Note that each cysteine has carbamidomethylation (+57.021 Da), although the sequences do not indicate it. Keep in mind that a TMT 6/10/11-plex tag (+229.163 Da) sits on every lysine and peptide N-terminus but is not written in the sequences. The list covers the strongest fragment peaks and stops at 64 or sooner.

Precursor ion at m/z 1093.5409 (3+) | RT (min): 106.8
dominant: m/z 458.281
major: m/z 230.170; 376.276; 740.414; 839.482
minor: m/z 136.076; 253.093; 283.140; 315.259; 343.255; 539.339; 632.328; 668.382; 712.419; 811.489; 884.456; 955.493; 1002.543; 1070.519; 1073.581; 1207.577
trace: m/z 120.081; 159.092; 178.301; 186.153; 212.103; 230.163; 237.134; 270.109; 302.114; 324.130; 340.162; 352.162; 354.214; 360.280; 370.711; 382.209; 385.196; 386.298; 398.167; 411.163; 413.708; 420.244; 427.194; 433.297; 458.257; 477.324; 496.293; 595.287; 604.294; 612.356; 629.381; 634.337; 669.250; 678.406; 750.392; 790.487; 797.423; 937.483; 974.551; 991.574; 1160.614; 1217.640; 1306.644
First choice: LDPGQVYASGPNAWDTAVHDASEEYK (confident, 99%)
Molecular formula: C140[13C]8H218N34[15N]2O48
Precursor error: +2.3 ppm
Explained intensity: 83%
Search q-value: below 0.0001
Protein match: Transmembrane protein 222 (Tmem222, Q8BVA2)
Residues: 108-133
Taxon: Mus musculus
Observed mass: 3277.601 Da
Residues the ladder does not order: P3-G4, P11-A17
Peak annotations:
ion	m/z
y1 +K	376.28
y2 +Y	539.34
y3 +E	668.38
y4 +E	797.42
y5 +S	884.46
y6 +A	955.49
y7 +D	1070.52
y8 +H	1207.58
y8++	604.29
y9 +V	1306.64
b1 +L	343.26
b2 +D	458.28
b4 +PG	612.36
b5 +Q	740.41
b6 +V	839.48
b7 +Y	1002.54
b8 +A	1073.58
b9 +S	1160.61
b10 +G	1217.64
y6-H2O	937.48
y8-H2O++	595.29
a1	315.26
a5	712.42
a6	811.49
a7	974.55
int. PN	212.10
int. VH	237.13
int. HD	253.09
int. DPG	270.11
int. PGQ	283.14
int. WD	302.11
int. HDA	324.13
int. GPNA	340.16
int. VHD	352.16
int. PGQV	382.21
int. DPGQ	398.17
int. HDAS	411.16
immonium Y	136.08
immonium W	159.09
intact tag	230.17

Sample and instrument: Organism of origin: Mus musculus. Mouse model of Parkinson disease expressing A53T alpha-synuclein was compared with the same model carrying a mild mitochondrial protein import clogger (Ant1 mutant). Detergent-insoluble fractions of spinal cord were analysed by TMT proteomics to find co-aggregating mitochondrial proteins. Experimental condition: material: spinal cord, Triton X-100 insoluble fraction; extract: 0.5% Triton X-100 insoluble fraction. The proteins underwent trypsin digestion. MS instrument: Orbitrap Fusion Lumos.